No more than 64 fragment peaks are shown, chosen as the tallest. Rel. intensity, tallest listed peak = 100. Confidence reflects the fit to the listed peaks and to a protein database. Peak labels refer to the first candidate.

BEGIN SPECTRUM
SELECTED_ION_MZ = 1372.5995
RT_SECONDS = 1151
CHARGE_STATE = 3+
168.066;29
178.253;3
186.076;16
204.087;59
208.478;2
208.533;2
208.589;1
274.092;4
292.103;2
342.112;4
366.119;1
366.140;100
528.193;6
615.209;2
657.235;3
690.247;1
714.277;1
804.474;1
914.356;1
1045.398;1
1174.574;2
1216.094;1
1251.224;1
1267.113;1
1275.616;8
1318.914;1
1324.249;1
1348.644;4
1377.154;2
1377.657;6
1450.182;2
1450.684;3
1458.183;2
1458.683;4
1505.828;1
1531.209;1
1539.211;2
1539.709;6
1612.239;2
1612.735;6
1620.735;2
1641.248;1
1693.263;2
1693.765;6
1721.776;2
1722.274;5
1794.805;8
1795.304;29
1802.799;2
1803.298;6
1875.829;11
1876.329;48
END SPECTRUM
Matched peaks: y2 +C[Carbamidomethyl]Y 342.112, y5 +DGT 615.209, y6 +V 714.277, y8 +AE 914.356, y9 +M 1045.398, b8 804.474, ox HexNAc-2H2O 168.066, ox HexNAc-H2O 186.076, ox HexNAc 204.087, ox HexHexNAc 366.140, ox Hex2HexNAc 528.193, Y1^2 1275.616, Y1+Fuc^2 1348.644, Y2^2 1377.154, Y2+Fuc^2 1450.182, Y3^2 1458.183, Y4^2 1539.211, Y2^2 isotope 1377.657, Y2+Fuc^2 isotope 1450.684, Y3^2 isotope 1458.683, Y4^2 isotope 1539.709
Possible sequences:
#1 LAGKPTHVNVSVVMAEVDGTC[Carbamidomethyl]Y carrying about 1769 Da of N-glycan of unsettled composition: 0.90
Neutral mass: 4114.777 Da

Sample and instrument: Sample organism: Homo sapiens. Peptides were generated by digestion with trypsin. Fragmentation by HCD; spectra measured on Orbitrap Fusion Lumos.